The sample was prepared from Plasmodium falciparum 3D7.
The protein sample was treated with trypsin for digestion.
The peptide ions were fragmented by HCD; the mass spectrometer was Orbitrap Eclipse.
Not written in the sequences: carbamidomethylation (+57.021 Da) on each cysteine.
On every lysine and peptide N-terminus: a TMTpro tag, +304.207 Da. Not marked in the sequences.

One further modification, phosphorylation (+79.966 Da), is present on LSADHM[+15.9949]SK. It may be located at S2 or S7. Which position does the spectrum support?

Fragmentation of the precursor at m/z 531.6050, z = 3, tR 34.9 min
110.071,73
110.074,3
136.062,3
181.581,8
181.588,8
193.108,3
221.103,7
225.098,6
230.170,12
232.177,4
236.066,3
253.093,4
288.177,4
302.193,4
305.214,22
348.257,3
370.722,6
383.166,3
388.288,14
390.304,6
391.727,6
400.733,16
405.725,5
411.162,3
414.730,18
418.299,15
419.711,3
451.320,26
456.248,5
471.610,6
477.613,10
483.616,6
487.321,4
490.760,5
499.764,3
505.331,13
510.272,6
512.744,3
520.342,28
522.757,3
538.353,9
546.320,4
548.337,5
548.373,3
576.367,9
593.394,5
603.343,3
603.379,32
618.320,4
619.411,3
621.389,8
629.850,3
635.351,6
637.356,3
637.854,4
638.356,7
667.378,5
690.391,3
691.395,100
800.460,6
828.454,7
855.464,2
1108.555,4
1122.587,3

Assigned site S7: LSADHM[+15.9949]S[+79.9663]K. What is seen for b5++ at 414.730, b2 at 505.331 and b4 at 691.395 fits S7 and does not fit S2.

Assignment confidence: confident, 99%
Fragment ions: 110.071 = imm H; 225.098 = int DH-CO; 253.093 = int DH; 305.214 = whole tag; 390.304 = a1; 405.725 = b5-H2O++; 411.162 = int SADH; 414.730 = b5++; 418.299 = b1; 451.320 = y1; 487.321 = b2-H2O; 505.331 = b2; 510.272 = precursor-CH4SO+++; 520.342 = y2-H3PO4; 522.757 = b7-H3PO4++; 548.373 = a3; 576.367 = b3; 618.320 = y2; 667.378 = y3-H3PO4; 691.395 = b4; 800.460 = a5; 828.454 = b5